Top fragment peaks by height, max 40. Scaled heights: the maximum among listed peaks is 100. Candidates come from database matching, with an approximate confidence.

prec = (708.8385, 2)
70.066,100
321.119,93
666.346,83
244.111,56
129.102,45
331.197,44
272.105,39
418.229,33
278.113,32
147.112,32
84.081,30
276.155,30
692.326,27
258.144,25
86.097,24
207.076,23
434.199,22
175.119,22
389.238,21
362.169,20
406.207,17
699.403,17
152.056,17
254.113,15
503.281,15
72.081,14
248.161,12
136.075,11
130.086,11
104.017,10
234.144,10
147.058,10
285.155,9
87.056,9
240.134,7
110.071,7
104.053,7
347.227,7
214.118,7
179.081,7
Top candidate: PC(pam)SEETPAISPSK
Probability: 0.99
Other contenders: none
Mods: propionamide on C2
Elemental formula: C59H97N15O23S
Intensity explained: 43%
Source protein: Isoform 2 of Deoxyuridine 5'-triphosphate nucleotidohydrolase, mitochondrial (DUT, P33316-2)
Peak assignments:
70.066,100 "immonium P"
321.119,93 "unassigned"
666.346,83 "unassigned"
244.111,56 "a2"
129.102,45 "y1-H2O"
331.197,44 "y3"
272.105,39 "b2"
418.229,33 "y4"
278.113,32 "unassigned"
147.112,32 "y1"
84.081,30 "immonium K-NH3"
276.155,30 "unassigned"
692.326,27 "unassigned"
258.144,25 "unassigned"
86.097,24 "immonium L/I"
207.076,23 "unassigned"
434.199,22 "unassigned"
175.119,22 "unassigned"
389.238,21 "unassigned"
362.169,20 "unassigned"
406.207,17 "unassigned"
699.403,17 "y7"
152.056,17 "unassigned"
254.113,15 "unassigned"
503.281,15 "unassigned"
72.081,14 "unassigned"
248.161,12 "unassigned"
136.075,11 "unassigned"
130.086,11 "y1-NH3"
104.017,10 "unassigned"
234.144,10 "y2"
147.058,10 "unassigned"
285.155,9 "unassigned"
87.056,9 "unassigned"
240.134,7 "unassigned"
110.071,7 "unassigned"
104.053,7 "unassigned"
347.227,7 "unassigned"
214.118,7 "unassigned"
179.081,7 "unassigned"

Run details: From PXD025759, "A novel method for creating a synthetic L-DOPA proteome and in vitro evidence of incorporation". The sample was obtained from Homo sapiens. Sample conditions: strain: SH-SY5Y; material: cell lysate tryptic digest (pooled, untreated cells); treatment: none (unconverted control digest); dose: none. The proteins underwent trypsin digestion. Instrument = Q Exactive.